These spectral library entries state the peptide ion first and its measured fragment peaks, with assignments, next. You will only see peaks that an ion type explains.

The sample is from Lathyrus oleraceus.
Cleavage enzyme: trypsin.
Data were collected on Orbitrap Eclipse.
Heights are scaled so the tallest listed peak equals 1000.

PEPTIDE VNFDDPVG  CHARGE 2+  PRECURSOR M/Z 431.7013
88.039 133 (imm(D))
120.081 679 (imm(F))
186.124 126 (a2)
197.092 234 (b2-NH3)
214.119 995 (b2)
272.161 157 (y3)
328.114 174 (DDP internal)
361.187 313 (b3)
377.146 413 (NFD internal)
378.130 708 (FDD internal)
459.188 287 (b4-NH3)
476.214 580 (b4)
492.172 530 (NFDD internal)
573.231 218 (b5-H2O)
574.216 262 (b5-NH3)
591.240 1000 (b5)
671.265 132 (b6-NH3)
688.291 220 (b6)
Probability: 0.95

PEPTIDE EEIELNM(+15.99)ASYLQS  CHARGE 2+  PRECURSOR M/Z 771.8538
101.071 124 (imm(Q))
102.055 57 (a1)
136.075 665 (imm(Y))
215.139 135 (EI-CO internal)
216.098 803 (y2-H2O)
217.082 674 (y2-NH3)
225.123 173 (EI-H2O internal)
231.097 211 (a2)
234.109 365 (y2)
241.083 228 (b2-H2O)
242.149 413 (LQ internal)
243.135 303 (EI internal)
259.093 441 (b2)
262.086 148 (NM(+15.99) internal)
333.126 116 (NM(+15.99)A internal)
347.192 127 (y3)
354.166 273 (b3-H2O)
356.219 345 (IEL internal)
372.176 213 (b3)
483.205 182 (b4-H2O)
501.221 256 (b4)
596.295 124 (b5-H2O)
614.307 105 (b5)
857.374 310 (b7-H2O)
875.383 132 (b7)
946.428 1000 (b8)
1015.441 427 (b9-H2O)
1178.503 183 (b10-H2O)
Probability: 0.99

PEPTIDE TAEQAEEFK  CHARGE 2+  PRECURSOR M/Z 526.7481
84.044 132 (imm(E-H2O))
84.081 66 (imm(K-NH3))
101.071 147 (imm(Q))
102.055 76 (imm(E))
120.081 65 (imm(F))
129.102 96 (y1-H2O)
130.086 70 (y1-NH3)
145.097 1000 (a2)
147.113 110 (y1)
155.081 43 (b2-H2O)
173.092 420 (b2)
200.103 15 (QA internal)
201.087 121 (AE internal)
240.098 146 (EQ-H2O internal)
241.082 39 (EE-H2O internal)
258.109 47 (EQ internal)
259.093 52 (EE internal)
276.171 34 (y2-H2O)
284.125 44 (b3-H2O)
294.182 282 (y2)
302.135 65 (b3)
311.136 92 (AEQ-H2O internal)
312.120 39 (AEE-H2O internal)
329.146 52 (AEQ internal)
330.130 84 (AEE internal)
367.180 29 (y6-H2O^2+)
405.214 125 (y3-H2O)
406.161 15 (EEF internal)
412.183 18 (b4-H2O)
413.169 15 (b4-NH3)
423.224 130 (y3)
430.194 19 (b4)
432.193 16 (y7-NH3^2+)
458.190 48 (EQAE internal)
477.198 15 (AEEF internal)
534.257 59 (y4-H2O)
552.268 144 (y4)
623.304 370 (y5)
733.352 77 (y6-H2O)
734.335 194 (y6-NH3)
751.362 218 (y6)
862.394 141 (y7-H2O)
880.404 447 (y7)
951.442 92 (y8)
Probability: 0.99

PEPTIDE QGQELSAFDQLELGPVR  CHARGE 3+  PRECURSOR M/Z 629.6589
120.081 439 (imm(F))
169.133 47 (PV-CO internal)
175.119 188 (y1)
186.088 43 (b2)
197.128 78 (PV internal)
215.139 61 (EL-CO internal)
225.123 40 (EL-H2O internal)
243.134 75 (EL internal)
244.093 154 (DQ internal)
254.150 39 (GPV internal)
258.109 43 (QE internal)
263.103 160 (FD internal)
297.120 142 (b3-NH3)
314.146 65 (b3)
315.132 39 (GQE internal)
334.140 58 (AFD internal)
354.214 52 (y3-NH3)
371.192 53 (QEL internal)
371.241 244 (y3)
391.161 91 (FDQ internal)
411.236 104 (y4-NH3)
421.172 65 (SAFD internal)
425.178 71 (b4-H2O)
426.163 156 (b4-NH3)
428.262 932 (y4)
443.188 86 (b4)
447.264 41 (y8-H2O^2+)
524.320 41 (y5-NH3)
538.262 59 (b5-H2O)
539.249 106 (b5-NH3)
541.346 830 (y5)
556.272 123 (b5)
625.294 102 (b6-H2O)
643.304 60 (b6)
652.376 100 (y6-H2O)
670.387 1000 (y6)
696.331 144 (b7-H2O)
714.341 199 (b7)
783.471 453 (y7)
843.397 53 (b8-H2O)
861.409 74 (b8)
894.504 140 (y8-NH3)
911.528 123 (y8)
958.423 62 (b9-H2O)
976.435 71 (b9)
1009.531 43 (y9-NH3)
1026.553 164 (y9)
1086.481 71 (b10-H2O)
1087.479 75 (b10-H2O 13C)
1104.490 120 (b10)
Probability: 0.99

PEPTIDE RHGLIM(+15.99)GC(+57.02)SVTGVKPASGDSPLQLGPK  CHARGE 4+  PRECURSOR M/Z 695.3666
129.102 616 (y1-H2O)
244.166 135 (y2)
289.183 125 (b5^2+)
294.168 117 (b2)
301.188 160 (y3)
362.701 307 (b6^2+)
376.738 190 (y7^2+)
391.212 145 (b7^2+)
414.272 131 (y4)
436.280 116 (a4)
464.274 361 (b4)
471.228 172 (b8^2+)
505.738 259 (b9-H2O^2+)
514.743 153 (b9^2+)
542.330 98 (y5)
549.363 157 (a5)
555.274 125 (b10-H2O^2+)
564.277 93 (b10^2+)
577.359 472 (b5)
633.839 140 (y13^2+)
643.308 113 (b12^2+)
655.415 98 (y6)
697.887 231 (y14^2+)
724.394 221 (b6)
752.468 503 (y7)
775.932 177 (y16^2+)
781.413 238 (b7)
826.456 708 (y17^2+)
832.418 96 (b16-NH3^2+)
839.500 243 (y8)
875.989 189 (y18^2+)
919.504 361 (y19^2+)
941.447 89 (b8)
1028.033 154 (y21^2+)
1098.577 207 (y11)
1169.613 101 (y12)
1266.670 1000 (y13)
Probability: 0.99